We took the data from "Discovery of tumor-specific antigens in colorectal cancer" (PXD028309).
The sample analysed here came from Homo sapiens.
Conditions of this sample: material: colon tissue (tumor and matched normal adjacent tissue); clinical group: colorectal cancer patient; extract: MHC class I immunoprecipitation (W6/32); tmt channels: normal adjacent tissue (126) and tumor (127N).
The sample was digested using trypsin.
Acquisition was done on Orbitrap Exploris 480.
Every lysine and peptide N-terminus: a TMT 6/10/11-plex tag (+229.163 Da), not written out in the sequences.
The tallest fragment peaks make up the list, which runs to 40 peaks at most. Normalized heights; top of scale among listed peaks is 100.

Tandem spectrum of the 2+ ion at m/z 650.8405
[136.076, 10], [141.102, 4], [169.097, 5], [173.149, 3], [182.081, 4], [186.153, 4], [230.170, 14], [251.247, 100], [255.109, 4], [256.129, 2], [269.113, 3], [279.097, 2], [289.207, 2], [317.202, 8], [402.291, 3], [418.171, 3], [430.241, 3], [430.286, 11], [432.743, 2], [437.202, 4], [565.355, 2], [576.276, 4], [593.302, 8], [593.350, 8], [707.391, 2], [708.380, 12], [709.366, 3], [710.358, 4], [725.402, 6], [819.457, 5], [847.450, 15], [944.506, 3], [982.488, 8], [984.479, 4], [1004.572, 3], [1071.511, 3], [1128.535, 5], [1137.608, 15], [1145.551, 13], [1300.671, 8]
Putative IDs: {"SLYDRPASY": "99%"}
Modifications: only the fixed ones; Elemental formula: C56[13C]4H90N13[15N]O18; Calculated monoisotopic mass: 1299.6662 Da; Precursor mass error: +0.2 ppm; Explained intensity: 40%; Cleavages seen: 7 of 8; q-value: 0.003; Source protein: Platelet-derived growth factor receptor alpha (PDGFRA, P16234); Position in protein: 760-768; Measured neutral mass: 1299.666 Da
Assigned peaks: 136.076 (immonium Y), 182.081 (y1), 230.170 (intact tag), 256.129 (PAS internal), 269.113 (y2), 289.207 (a1), 317.202 (b1), 402.291 (a2), 430.286 (b2), 432.743 (b5 2+), 437.202 (y4), 565.355 (a3), 576.276 (y5-NH3), 593.302 (y5), 593.350 (b3), 708.380 (b4), 847.450 (b5-NH3), 944.506 (b6-NH3), 984.479 (y8), 1300.671 (precursor)